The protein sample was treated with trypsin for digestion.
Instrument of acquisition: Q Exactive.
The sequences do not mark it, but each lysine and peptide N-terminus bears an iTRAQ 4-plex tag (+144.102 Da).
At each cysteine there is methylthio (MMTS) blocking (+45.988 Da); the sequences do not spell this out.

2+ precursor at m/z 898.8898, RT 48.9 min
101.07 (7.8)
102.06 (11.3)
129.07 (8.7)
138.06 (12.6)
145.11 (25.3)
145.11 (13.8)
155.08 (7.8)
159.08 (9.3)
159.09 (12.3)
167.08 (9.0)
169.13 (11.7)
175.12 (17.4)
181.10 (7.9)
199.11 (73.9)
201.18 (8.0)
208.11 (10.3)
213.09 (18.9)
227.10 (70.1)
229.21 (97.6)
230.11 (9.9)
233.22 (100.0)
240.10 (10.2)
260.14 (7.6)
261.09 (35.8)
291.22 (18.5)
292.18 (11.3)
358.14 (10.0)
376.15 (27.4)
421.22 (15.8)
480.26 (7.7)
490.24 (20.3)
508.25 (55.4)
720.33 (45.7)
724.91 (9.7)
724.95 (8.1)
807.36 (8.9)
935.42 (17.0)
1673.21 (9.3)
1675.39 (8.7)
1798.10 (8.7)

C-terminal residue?
Residue: methionine (M).

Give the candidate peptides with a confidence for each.
FESPDSQASAEQPEM
Estimated confidence: confident, 99%

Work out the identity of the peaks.
101.07 is immonium Q, 102.06 is immonium E, 145.11 is intact tag, 230.11 is internal ASA, 261.09 is y2-H2O, 292.18 is b1, 358.14 is y3-H2O, 376.15 is y3, 421.22 is b2, 480.26 is a3, 490.24 is b3-H2O, 508.25 is b3, 720.33 is b5, 807.36 is b6, 935.42 is b7

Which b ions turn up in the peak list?
b1, b2, b3, b5, b6 and b7.